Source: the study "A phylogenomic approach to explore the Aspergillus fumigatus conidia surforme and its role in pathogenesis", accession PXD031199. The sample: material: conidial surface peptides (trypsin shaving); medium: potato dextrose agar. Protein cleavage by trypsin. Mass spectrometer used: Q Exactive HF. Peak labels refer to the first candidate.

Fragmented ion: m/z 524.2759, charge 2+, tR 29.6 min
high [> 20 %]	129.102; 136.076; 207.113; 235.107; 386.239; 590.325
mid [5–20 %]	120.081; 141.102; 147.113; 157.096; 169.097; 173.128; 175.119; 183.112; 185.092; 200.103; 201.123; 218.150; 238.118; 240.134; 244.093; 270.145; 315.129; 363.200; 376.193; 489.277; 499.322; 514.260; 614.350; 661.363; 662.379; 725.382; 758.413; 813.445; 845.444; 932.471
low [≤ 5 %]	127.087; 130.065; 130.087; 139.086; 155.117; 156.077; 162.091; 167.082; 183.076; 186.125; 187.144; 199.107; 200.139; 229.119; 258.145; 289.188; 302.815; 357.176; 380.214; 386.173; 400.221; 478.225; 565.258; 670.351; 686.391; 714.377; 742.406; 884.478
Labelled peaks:
ion	m/z
y1 +K	147.113
y2 +A	218.150
y3 +A	289.188
y4 +P	386.239
y5 +I	499.322
y6 +D	614.350
y7 +Q	742.406
y8 +A	813.445
y9 +A	884.478
b2 +YA	235.107
y1-H2O	129.102
y1-NH3	130.087
y2-H2O	200.139
y2-NH3	201.123
y7-NH3	725.382
a2	207.113
internal PA-CO	141.102
internal PA	169.097
internal AQ	200.103
internal DI	229.119
internal PAA	240.134
internal QD	244.093
internal AQD	315.129
internal QDI	357.176
imm Y	136.076
Possible peptides:
1) YAAQDIPAAK (almost certain)
Modified residues: none; Chemical formula: C47H74N12O15; Error: -2.3 ppm; Bond coverage: 9 of 9; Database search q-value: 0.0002; Stretches of unproven order: none